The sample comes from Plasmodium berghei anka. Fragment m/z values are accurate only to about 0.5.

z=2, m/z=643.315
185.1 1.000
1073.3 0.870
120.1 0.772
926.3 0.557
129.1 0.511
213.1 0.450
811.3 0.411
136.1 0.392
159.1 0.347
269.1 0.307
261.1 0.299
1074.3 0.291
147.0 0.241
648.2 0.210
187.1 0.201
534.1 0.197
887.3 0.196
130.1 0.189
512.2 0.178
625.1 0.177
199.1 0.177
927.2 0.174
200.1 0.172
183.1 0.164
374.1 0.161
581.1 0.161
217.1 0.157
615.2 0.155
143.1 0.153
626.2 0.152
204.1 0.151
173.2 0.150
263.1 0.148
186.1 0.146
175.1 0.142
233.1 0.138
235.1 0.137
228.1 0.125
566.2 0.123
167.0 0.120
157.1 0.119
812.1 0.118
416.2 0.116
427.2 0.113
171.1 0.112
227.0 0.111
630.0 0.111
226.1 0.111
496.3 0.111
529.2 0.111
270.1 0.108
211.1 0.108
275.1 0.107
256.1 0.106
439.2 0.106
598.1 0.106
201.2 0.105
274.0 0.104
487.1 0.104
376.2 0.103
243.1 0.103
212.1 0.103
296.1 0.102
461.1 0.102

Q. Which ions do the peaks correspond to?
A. 147.0 y1 | 204.1 y2 | 261.1 y3 | 374.1 y4 | 534.1 y5 | 648.2 y6 | 811.3 y7 | 926.3 y8 | 1073.3 y9 | 213.1 b2 | 129.1 y1-H2O | 185.1 a2 | 120.1 imm. F | 136.1 imm. Y | 812.1 y7 M+1 | 927.2 y8 M+1 | 1074.3 y9 M+1

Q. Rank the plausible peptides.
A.
  VLFDYNC(cam)LGGK, near certain

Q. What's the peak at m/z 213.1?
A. Peak at m/z 213.1, assigned b2: the first 2 residues (VL), charge 1+.